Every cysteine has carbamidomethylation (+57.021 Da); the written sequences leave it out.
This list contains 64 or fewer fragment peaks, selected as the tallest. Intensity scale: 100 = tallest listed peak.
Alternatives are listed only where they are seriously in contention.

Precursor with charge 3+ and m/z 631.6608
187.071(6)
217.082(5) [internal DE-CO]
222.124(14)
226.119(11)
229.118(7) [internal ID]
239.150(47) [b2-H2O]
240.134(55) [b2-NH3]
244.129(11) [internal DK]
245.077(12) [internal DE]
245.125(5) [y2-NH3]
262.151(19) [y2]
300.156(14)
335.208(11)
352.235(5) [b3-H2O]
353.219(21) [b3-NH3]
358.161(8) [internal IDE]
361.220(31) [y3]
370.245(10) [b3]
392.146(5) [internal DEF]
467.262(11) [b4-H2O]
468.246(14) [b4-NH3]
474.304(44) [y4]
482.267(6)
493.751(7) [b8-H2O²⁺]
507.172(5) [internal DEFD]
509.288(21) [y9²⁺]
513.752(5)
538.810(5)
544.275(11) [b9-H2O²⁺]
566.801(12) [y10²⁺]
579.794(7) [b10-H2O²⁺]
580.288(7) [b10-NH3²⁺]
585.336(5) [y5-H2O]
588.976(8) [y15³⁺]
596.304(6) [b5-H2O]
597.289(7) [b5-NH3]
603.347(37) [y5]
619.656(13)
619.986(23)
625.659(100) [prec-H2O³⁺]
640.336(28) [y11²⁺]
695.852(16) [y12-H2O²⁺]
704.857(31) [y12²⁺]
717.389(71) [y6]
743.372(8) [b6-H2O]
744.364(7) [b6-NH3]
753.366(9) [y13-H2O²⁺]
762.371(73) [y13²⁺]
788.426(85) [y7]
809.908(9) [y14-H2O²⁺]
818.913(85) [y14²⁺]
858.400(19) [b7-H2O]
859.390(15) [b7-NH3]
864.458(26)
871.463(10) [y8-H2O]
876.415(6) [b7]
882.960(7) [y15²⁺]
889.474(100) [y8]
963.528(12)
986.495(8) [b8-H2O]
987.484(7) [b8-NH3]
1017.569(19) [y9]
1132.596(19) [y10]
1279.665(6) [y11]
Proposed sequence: QKIDEFDKTANELVSR
P(correct): 99%
Modified residues: none; Elemental formula: C81H133N23O29; Mass error: -1.8 ppm; Protein: MICOS complex subunit MIC60 (CTHT_0073820, G0SHY5); Measured neutral mass: 1891.961 Da; Residues whose order the peaks leave open: S15-R16

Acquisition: In terms of species, the sample is from Thermochaetoides thermophila. Recorded for this sample: material: purified mitochondrial complex I. Enzyme used for proteolysis: trypsin. The peptide ions were fragmented by HCD; the mass spectrometer was Orbitrap Fusion Lumos.